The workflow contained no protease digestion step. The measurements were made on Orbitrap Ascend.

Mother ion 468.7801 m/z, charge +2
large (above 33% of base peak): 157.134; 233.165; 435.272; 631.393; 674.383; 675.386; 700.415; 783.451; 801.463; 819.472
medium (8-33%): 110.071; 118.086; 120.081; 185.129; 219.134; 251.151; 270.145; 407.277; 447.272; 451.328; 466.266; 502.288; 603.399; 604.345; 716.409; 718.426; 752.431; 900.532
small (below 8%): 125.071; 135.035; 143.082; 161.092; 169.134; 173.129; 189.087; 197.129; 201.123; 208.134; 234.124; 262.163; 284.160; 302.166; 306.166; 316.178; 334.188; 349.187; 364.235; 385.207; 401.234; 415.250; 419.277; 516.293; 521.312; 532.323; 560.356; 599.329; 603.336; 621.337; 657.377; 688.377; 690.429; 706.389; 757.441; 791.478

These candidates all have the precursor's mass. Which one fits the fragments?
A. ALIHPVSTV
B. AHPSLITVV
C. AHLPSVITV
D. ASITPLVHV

A, peptide ALIHPVSTV. How many b and y ions does each candidate match? 11 for A, 3 for B, 4 for C and 2 for D.

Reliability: confident, 99%
What each peak is:
| m/z | ion |
|---|---|
| 110.071 | immonium H |
| 118.086 | y1 |
| 157.134 | a2 |
| 161.092 | internal ST-CO |
| 169.134 | internal PV-CO |
| 185.129 | b2 |
| 189.087 | internal ST |
| 197.129 | internal PV |
| 201.123 | y2-H2O |
| 219.134 | y2 |
| 251.151 | internal IH |
| 284.160 | internal PVS |
| 306.166 | y3 |
| 334.188 | internal HPV |
| 364.235 | internal LIH |
| 385.207 | internal PVST |
| 401.234 | b8-H2O++ |
| 407.277 | a4 |
| 435.272 | b4 |
| 447.272 | internal IHPV |
| 502.288 | y5 |
| 532.323 | b5 |
| 603.399 | a6 |
| 621.337 | y6-H2O |
| 631.393 | b6 |
| 690.429 | a7 |
| 700.415 | b7-H2O |
| 718.426 | b7 |
| 752.431 | y7 |
| 791.478 | a8 |
| 801.463 | b8-H2O |
| 819.472 | b8 |